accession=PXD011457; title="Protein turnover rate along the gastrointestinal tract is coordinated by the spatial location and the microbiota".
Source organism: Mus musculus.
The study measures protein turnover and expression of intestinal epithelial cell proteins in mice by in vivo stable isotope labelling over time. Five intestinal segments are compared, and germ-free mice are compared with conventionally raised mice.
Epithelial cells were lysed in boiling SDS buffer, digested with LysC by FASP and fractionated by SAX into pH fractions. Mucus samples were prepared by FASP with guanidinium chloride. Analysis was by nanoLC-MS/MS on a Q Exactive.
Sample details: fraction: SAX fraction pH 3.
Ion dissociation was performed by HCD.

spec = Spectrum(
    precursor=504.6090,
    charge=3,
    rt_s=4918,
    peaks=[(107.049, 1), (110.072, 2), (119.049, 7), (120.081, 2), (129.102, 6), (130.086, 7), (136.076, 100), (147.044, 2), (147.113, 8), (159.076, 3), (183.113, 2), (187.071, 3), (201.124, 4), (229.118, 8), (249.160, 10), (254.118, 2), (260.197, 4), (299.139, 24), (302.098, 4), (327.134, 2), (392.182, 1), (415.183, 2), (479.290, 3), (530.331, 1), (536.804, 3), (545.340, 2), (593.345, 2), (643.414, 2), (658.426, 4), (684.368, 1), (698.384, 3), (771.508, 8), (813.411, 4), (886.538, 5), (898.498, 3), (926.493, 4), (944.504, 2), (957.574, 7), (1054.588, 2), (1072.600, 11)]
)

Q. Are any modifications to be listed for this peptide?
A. No, none to report.

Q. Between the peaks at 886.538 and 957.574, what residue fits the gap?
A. Delta = 71.036; match: alanine (A) (residue mass 71.037).

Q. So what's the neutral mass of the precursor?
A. Multiplying (m/z − 1.00728) by 3 gives a neutral mass of 1510.805 Da.

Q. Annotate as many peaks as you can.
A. y(1) +K 147.11, y(2) +I 260.20, y(4) +RE 545.34, y(5) +L 658.43, y(6) +L 771.51, y(7) +D 886.54, y(8) +A 957.57, y(8)(2+) 479.29, y(9) +D 1072.60, y(9)(2+) 536.80, y(10)(2+) +I 593.35, b(2) +YY 327.13, y(1)-H2O 129.10, y(1)-NH3 130.09, y(9)-H2O 1054.59, a(2) 299.14, int(DA-CO) 159.08, int(DA) 187.07, int(ID-CO) 201.12, int(ID) 229.12, int(DAD) 302.10, int(YID) 392.18, int(IDAD) 415.18, imm Y 136.08

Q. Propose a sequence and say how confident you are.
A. YYIDADLLREIK
Confidence: near certain, 99%
Other contenders: n/a

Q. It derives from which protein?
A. Nuclear pore complex protein Nup54 (Nup54, Q8BTS4), residues 456 to 467.

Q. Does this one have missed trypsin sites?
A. The count is 1, after R9.